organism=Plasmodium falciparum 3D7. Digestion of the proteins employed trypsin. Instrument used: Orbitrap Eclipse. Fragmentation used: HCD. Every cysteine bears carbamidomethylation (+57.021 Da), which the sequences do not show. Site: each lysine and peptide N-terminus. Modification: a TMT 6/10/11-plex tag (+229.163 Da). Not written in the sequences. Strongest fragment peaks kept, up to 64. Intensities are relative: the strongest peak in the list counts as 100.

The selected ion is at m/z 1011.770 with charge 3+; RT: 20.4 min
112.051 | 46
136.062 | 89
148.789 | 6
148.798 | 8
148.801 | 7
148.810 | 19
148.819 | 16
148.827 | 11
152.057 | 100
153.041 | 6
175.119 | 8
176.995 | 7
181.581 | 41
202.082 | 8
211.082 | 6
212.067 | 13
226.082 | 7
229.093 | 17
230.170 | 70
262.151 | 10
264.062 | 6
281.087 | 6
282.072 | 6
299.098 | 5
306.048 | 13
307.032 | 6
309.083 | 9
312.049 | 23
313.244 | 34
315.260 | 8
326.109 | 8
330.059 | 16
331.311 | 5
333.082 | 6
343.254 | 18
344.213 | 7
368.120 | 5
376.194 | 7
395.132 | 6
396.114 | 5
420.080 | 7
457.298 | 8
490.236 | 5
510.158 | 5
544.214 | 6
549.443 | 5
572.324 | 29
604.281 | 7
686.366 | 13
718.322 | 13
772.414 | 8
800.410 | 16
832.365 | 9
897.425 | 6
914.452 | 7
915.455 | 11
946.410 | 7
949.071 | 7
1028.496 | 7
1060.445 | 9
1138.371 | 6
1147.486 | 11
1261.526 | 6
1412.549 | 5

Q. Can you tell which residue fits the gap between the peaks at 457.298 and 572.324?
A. The gap is 115.026, which matches aspartate (D), residue mass 115.027.

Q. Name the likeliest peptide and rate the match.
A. INDNNNNSNNNSNNNSNNNNNNNSR
P(correct): 0.99

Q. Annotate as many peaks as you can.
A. 175.12 y1; 262.15 y2; 376.19 y3; 490.24 y4; 604.28 y5; 718.32 y6; 832.37 y7; 946.41 y8; 1060.45 y9; 1147.49 y10; 1261.53 y11; 343.25 b1; 457.30 b2; 572.32 b3; 686.37 b4; 800.41 b5; 914.45 b6; 1028.50 b7; 897.43 b6-NH3; 315.26 a1; 772.41 a5; 230.17 cleaved tag

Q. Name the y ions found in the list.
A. y1, y2, y3, y4, y5, y6, y7, y8, y9, y10 and y11.

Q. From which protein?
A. ATP-dependent RNA helicase (PF3D7_1313400, Q8IEH9), residues 370 to 394.